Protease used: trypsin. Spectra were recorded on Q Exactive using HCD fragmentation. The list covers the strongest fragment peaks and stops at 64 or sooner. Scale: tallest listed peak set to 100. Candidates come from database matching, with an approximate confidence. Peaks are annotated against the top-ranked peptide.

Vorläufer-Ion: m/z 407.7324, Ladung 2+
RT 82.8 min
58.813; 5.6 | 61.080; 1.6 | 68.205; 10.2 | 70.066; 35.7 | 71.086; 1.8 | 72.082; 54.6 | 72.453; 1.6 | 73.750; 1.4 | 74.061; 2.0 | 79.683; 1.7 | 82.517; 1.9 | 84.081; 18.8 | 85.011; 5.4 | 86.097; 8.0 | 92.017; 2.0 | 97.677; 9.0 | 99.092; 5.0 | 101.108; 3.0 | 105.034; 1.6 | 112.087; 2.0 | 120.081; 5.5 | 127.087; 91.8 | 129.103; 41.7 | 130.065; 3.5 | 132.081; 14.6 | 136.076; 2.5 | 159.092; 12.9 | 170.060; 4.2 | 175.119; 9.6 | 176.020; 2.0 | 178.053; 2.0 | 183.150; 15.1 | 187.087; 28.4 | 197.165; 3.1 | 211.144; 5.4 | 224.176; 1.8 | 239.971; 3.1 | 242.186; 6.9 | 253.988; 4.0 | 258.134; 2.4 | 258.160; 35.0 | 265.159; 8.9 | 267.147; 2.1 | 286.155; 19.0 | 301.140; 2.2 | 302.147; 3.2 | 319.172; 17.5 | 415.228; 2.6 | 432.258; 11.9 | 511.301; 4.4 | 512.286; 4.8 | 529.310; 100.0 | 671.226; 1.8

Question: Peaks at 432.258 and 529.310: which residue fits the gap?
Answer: Observed 97.052, residue mass 97.053, matched to proline (P).

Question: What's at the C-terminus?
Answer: R, arginine.

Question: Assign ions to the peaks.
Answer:
ion	m/z
y1	175.119
y3	319.172
y4	432.258
y5	529.310
y5++	265.159
b2	286.155
y3-NH3	302.147
y4-NH3	415.228
y5-H2O	511.301
y5-NH3	512.286
a2	258.160
int(PL-CO)	183.150
int(PL)	211.144
Imm-P	70.066
Imm-V	72.082
Imm-L/I	86.097
Imm-R-NH3	112.087
Imm-W	159.092

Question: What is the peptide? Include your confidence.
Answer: VWPLGSR [0.95]

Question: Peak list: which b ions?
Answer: b2.

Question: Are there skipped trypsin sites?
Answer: No.

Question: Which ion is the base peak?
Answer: That's y5 at m/z 529.310, in other words the last 5 residues (PLGSR), charge 1+.

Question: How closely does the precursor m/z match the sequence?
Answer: We calculate m/z 407.7321, so the error is +0.6 ppm.